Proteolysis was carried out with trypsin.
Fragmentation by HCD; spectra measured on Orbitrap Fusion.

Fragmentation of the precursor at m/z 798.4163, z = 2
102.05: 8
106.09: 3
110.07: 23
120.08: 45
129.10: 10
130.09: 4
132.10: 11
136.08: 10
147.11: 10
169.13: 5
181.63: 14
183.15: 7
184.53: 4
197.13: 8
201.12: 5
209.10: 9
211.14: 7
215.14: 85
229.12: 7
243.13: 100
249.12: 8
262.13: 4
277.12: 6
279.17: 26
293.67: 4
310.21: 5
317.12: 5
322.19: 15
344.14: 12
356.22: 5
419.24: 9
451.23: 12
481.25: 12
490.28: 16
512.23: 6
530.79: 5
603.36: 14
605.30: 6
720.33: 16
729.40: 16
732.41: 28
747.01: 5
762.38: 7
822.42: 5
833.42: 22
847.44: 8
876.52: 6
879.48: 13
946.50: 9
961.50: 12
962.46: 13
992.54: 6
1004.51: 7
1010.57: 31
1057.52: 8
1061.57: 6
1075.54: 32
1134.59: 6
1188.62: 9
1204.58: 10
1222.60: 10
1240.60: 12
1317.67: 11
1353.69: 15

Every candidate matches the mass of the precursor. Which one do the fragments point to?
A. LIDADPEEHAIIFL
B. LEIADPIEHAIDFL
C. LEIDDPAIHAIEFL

LEIDDPAIHAIEFL, candidate C. How many b and y ions match? 4 for A, 7 for B and 12 for C.

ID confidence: secure
Peak annotations: 132.10 (y1+) | 279.17 (y2+) | 729.40 (y6+) | 1010.57 (y9+) | 1240.60 (y11+) | 1353.69 (y12+) | 243.13 (b2+) | 356.22 (b3+) | 1004.51 (b9+) | 1075.54 (b10+) | 1188.62 (b11+) | 1317.67 (b12+) | 992.54 (y9-H2O+) | 1222.60 (y11-H2O+) | 1057.52 (b10-H2O+) | 215.14 (a2+) | 201.12 (int. ID-CO) | 209.10 (int. HA) | 229.12 (int. ID) | 249.12 (int. EF-CO) | 277.12 (int. EF) | 322.19 (int. AIH) | 344.14 (int. IDD) | 419.24 (int. PAIH) | 451.23 (int. HAIE) | 490.28 (int. PAIHA) | 603.36 (int. PAIHAI) | 102.05 (imm(E)) | 110.07 (imm(H)) | 120.08 (imm(F))